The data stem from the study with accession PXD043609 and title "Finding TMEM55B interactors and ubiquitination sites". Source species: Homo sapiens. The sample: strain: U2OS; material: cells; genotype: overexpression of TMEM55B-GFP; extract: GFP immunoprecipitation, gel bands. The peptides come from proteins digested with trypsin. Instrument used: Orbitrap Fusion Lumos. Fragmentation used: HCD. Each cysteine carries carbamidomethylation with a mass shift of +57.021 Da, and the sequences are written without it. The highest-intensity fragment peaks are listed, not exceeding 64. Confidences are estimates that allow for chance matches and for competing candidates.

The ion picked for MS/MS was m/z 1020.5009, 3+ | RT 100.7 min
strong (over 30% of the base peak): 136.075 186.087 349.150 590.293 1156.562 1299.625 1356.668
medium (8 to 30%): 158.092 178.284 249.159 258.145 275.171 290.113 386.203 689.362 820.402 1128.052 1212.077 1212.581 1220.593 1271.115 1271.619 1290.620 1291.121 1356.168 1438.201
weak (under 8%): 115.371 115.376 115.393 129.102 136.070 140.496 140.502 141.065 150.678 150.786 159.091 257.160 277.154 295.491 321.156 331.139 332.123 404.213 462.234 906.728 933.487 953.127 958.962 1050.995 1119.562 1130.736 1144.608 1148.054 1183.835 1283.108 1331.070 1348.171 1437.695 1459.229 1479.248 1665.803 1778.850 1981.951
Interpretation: NAYIGTQGPLENTYRDFWLMVWEQK - 99%
Molecular formula: C141H203N35O40S
Calculated monoisotopic mass: 3058.4647 Da
Precursor error: +5.3 ppm
Bond coverage: 14 of 24
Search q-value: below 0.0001
From protein: Tyrosine-protein phosphatase non-receptor type 9 (PTPN9, P43378)
Organism: Homo sapiens
Peak assignments: y1-H2O (129.102), imm(Y) (136.075), a2 (158.092), imm(W) (159.091), b2 (186.087), int(YI-CO) (249.159), y2-H2O (257.160), y2-NH3 (258.145), y2 (275.171), int(YI) (277.154), a3 (321.156), b3-H2O (331.139), b3-NH3 (332.123), b3 (349.150), y3-H2O (386.203), y3 (404.213), b4 (462.234), y4 (590.293), y5 (689.362), y6 (820.402), y7 (933.487), y8 (1119.562), y17^2 (1128.052), y18-NH3^2 (1148.054), y18^2 (1156.562), y19-NH3^2 (1212.077), y19-NH3^2 isotope (1212.581), y19^2 (1220.593), y20^2 (1271.115), y20^2 isotope (1271.619), y21-H2O^2 (1290.620), y21-NH3^2 (1291.121), y21^2 (1299.625), y22^2 (1356.168), y22^2 isotope (1356.668), y23^2 (1437.695)